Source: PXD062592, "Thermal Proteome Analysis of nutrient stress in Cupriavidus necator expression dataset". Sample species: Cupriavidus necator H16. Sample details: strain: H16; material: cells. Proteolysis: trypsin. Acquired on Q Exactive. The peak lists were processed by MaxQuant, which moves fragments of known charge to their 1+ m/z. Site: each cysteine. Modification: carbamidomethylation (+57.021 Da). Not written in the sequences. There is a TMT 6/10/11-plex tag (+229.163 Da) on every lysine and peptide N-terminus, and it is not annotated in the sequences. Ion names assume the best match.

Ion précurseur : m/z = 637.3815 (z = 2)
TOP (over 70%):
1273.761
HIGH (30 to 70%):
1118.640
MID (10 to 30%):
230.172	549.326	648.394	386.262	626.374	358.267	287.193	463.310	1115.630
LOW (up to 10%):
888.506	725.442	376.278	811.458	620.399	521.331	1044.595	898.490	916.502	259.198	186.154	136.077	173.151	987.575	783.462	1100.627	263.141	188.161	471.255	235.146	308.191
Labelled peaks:
y1 +K: 376.28
y2 +S: 463.31
y3 +Y: 626.37
y4 +V: 725.44
y5 +Y: 888.51
y6 +V: 987.58
b1 +G: 287.19
b2 +V: 386.26
b3 +Y: 549.33
b4 +V: 648.39
b5 +Y: 811.46
b6 +S: 898.49
a1: 259.20
a2: 358.27
a3: 521.33
a4: 620.40
a5: 783.46
prec: 1273.76
VY-CO internal: 235.15
VY internal: 263.14
Imm-Y: 136.08
cleaved tag: 230.17
Leading candidate: GVYVYSK
Confidence in the match: 0.99
PTMs: only the fixed ones | Calculated monoisotopic mass: 1272.7484 Da | Cleavages seen: 6 of 6 | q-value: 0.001 | Protein match: 3-Hydroxyacyl-CoA dehydrogenase (paaH1, Q0KEY8) | Taxon: Cupriavidus necator | Observed mass: 1272.748 Da | Residues the ladder does not order: none